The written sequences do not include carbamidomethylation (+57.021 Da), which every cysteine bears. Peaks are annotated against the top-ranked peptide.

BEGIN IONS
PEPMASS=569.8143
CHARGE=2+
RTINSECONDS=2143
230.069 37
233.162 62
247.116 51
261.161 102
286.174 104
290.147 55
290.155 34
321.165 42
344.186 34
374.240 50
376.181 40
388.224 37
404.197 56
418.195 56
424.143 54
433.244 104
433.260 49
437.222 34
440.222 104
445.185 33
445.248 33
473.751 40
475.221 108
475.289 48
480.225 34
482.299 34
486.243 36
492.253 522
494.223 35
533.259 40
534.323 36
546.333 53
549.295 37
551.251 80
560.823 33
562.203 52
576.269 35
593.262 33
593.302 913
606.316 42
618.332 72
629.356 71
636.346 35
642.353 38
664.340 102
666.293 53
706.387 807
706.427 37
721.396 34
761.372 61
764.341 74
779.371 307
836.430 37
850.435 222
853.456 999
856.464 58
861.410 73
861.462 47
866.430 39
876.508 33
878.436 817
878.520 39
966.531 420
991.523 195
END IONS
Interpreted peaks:
* 492.253 = y4
* 593.302 = y5
* 706.387 = y6
* 853.456 = y7
* 966.531 = y8
* 286.174 = b3
* 433.244 = b4
* 546.333 = b5
* 475.221 = y4-NH3
* 576.269 = y5-NH3
* 836.430 = y7-NH3
* 629.356 = b6-H2O
* 233.162 = IF-CO internal
* 261.161 = IF internal
* 374.240 = IFI internal
* 475.289 = IFIT internal
Interpretation: TAIFITPGYR - 0.99
Error: -3.7 ppm; Intensity explained: 55%; Bonds covered: 5 of 9; Species: Caulobacter vibrioides; Neutral mass: 1137.614 Da; Termini: one end was not made by the enzyme

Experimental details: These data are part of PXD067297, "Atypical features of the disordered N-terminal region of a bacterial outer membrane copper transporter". Sampled organism(s): Caulobacter vibrioides NA1000. Recorded for this sample: strain: NA1000; medium: PYE. The proteins had been digested by trypsin. Tandem mass spectra were obtained on timsTOF Pro.